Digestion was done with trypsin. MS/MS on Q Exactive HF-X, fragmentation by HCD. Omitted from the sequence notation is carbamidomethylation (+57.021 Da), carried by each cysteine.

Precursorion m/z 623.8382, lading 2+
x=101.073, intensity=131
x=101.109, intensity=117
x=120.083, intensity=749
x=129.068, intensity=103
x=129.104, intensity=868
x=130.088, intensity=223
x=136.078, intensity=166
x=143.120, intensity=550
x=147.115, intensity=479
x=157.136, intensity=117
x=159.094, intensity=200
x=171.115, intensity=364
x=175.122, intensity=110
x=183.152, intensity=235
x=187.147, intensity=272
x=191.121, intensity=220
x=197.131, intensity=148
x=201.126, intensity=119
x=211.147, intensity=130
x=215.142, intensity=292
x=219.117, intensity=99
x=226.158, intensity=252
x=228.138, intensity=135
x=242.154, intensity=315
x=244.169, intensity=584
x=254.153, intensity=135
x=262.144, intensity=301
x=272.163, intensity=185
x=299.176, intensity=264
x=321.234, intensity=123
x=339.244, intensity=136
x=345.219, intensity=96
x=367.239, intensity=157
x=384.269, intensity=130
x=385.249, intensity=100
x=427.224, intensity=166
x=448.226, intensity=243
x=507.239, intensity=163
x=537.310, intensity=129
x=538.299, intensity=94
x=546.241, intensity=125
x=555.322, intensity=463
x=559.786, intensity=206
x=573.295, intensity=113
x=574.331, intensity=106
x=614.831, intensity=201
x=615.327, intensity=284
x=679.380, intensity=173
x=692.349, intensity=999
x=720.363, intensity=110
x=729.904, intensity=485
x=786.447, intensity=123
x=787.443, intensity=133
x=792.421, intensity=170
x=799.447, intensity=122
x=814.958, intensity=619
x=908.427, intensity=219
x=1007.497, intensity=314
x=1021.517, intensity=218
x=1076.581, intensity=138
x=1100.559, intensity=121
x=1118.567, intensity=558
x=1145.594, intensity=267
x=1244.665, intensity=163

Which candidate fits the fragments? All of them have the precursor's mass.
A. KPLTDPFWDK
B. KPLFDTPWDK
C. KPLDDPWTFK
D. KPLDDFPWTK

A. Matching the b and y ions to the spectrum gives 13 for A, 11 for B, 8 for C and 8 for D.

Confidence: confident, 99%
Labelled peaks:
692.349  y5
129.104  y1-H2O
120.083  immonium F
1118.567  y9
147.115  y1
555.322  b5
262.144  y2
615.327  prec-NH3²⁺
226.158  b2
448.226  y3
130.088  y1-NH3
908.427  y7
1021.517  y8
559.786  y9²⁺
614.831  prec-H2O²⁺
159.094  immonium W
427.224  internal PLTD
339.244  b3
537.310  b5-H2O
546.241  internal DPFW
321.234  b3-H2O
799.447  b7
1100.559  b9
101.109  a1
538.299  b5-NH3
Probable co-eluting peptide: AGIGITLVDDKNVQTTPK (3+), giving b2 129.068, b3 242.154, y2 244.169, b4 299.176, y3 345.219, y5 574.331, y7 787.443, y10 1145.594, y11 1244.665